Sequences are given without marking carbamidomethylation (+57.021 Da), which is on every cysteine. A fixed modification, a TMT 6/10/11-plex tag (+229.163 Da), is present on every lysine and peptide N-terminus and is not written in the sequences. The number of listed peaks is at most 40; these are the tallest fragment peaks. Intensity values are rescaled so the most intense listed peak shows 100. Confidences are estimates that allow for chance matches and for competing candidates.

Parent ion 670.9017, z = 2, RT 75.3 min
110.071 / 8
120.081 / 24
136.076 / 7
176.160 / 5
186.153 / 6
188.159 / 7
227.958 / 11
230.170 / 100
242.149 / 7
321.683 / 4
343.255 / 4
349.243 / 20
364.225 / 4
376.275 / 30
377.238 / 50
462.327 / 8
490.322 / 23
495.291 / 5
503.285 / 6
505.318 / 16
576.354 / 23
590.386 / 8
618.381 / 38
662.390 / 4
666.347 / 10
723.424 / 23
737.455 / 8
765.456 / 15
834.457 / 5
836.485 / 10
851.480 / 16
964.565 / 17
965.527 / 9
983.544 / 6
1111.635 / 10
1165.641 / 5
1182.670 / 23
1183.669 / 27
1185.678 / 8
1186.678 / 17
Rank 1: FLQFAEK 99%
Modified residues: only the fixed ones | Monoisotopic mass: 1339.7906 Da | Backbone bonds with an ion: 6 of 6 | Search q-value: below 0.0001 | Precursor neutral mass: 1339.789 Da
Peak assignments:
- imm F, 120.081
- whole tag, 230.170
- internal LQ, 242.149
- a1, 349.243
- y1, 376.275
- b1, 377.238
- a2, 462.327
- b2, 490.322
- y2, 505.318
- y3, 576.354
- a3, 590.386
- b3, 618.381
- parent-NH3++, 662.390
- y4, 723.424
- y5-NH3, 834.457
- b5, 836.485
- y5, 851.480
- y6, 964.565
- b6, 965.527

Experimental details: The sample analysed here came from Drosophila melanogaster. Recorded for this sample: material: embryos; time: 18-24 h after egg laying; extract: anti-HA immunoprecipitation; mixed conditions: BRWD3-HA IP and Oregon-R control IP, 3 replicates each. The sample was digested using trypsin. The instrument was Orbitrap Fusion, and the fragmentation method was HCD.